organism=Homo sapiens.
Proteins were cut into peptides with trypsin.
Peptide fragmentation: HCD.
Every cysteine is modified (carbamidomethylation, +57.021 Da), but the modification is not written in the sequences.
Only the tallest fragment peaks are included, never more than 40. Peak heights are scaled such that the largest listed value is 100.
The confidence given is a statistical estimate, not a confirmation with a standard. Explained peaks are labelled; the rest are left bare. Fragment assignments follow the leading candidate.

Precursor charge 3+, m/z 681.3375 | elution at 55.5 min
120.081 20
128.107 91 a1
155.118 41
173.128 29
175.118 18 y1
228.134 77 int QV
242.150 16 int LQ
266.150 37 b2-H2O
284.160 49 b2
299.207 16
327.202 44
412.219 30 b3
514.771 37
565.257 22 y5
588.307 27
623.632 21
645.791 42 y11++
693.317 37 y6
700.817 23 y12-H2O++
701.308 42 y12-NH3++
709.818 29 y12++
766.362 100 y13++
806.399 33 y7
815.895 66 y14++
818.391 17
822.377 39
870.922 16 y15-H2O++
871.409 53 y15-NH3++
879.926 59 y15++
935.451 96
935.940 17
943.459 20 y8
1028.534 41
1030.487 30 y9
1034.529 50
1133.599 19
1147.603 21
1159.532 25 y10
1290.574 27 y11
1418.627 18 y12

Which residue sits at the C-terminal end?
R, arginine.

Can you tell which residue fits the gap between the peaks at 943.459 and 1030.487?
gap=87.028; residue=serine (S); residue mass=87.032

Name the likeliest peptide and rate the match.
  [Acetyl]-LQQVLQMESHIQSTSDR: 99%